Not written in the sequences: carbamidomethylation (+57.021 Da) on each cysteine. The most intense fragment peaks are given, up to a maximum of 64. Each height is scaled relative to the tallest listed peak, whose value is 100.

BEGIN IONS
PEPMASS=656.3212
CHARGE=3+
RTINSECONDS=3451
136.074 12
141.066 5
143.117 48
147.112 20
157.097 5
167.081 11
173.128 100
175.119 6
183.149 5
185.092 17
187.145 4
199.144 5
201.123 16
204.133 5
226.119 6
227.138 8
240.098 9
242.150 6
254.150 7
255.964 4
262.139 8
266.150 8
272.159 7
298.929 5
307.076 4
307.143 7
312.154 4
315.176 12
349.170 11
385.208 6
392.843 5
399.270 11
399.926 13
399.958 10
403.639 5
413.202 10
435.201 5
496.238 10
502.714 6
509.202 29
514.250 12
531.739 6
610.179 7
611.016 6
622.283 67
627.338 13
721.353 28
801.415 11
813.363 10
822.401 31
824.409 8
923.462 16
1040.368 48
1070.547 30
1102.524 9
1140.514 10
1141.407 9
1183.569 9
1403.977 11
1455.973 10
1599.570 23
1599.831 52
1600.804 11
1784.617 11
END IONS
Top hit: SLPSVETLGCTTVICSDK (probable); or SLPSEVTLGCTTVICSDK (outside chance)
Mods: only the fixed ones
Calculated mass: 1965.9387 Da
Precursor mass error: +1.5 ppm
Share of listed intensity explained: 41%
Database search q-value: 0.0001
Protein's organism: Schistosoma mansoni
Precursor neutral mass: 1965.942 Da
Order taken from the database: S1-L2, P3-S4, V5-L8, G9-T11
Peak identities under the best match: 147.11 y1+, 262.14 y2+, 349.17 y3+, 509.20 y4+, 622.28 y5+, 721.35 y6+, 822.40 y7+, 1140.51 y10+, 201.12 b2+, 385.21 b4+, 173.13 a2+, 254.15 int. TLG-H2O, 272.16 int. TLG, 413.20 int. PSVE, 514.25 int. PSVET, 627.34 int. PSVETL

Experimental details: This one is from Schistosoma mansoni. Experimental condition: material: esophageal fragment of adult worm; time: adult, 45 days after mouse infection. Protease used: trypsin. Acquired on Q Exactive HF.